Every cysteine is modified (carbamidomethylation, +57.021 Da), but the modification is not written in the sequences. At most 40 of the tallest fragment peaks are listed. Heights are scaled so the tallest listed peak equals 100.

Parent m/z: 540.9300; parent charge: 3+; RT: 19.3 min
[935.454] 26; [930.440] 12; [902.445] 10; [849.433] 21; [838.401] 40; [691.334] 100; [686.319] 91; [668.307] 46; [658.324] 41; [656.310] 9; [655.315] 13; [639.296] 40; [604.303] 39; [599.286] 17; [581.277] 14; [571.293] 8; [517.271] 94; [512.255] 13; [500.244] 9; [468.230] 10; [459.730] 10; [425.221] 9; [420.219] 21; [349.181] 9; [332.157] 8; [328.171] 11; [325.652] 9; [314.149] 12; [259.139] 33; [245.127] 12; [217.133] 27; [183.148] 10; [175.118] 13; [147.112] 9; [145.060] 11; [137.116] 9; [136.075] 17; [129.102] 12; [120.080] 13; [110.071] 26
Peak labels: 120.080 = imm. F, 175.118 = y1, 217.133 = internal PF-CO, 245.127 = internal PF, 259.139 = y5++, 328.171 = b3, 332.157 = y3-NH3, 349.181 = y3, 420.219 = y4, 425.221 = b4, 468.230 = y9++, 500.244 = y5-NH3, 512.255 = b5, 517.271 = y5, 571.293 = a6, 581.277 = b6-H2O, 599.286 = b6, 604.303 = y6, 658.324 = a7, 668.307 = b7-H2O, 686.319 = b7, 691.334 = y7, 838.401 = y8, 902.445 = a9, 930.440 = b9, 935.454 = y9
Match: RNGPSSSPFSSPASSR
Estimated confidence: 0.90
Molecular formula: C66H105N23O25; Calculated mass: 1619.7652 Da; Observed mass: 1619.768 Da; Residues the ladder does not order: R1-G3

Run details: The sample comes from Homo sapiens. Experimental condition: strain: HEK293; material: cells; extract: total proteome; method: SILAC labelling; fraction: 11. Protease for the digest: trypsin. Precursors were fragmented using HCD.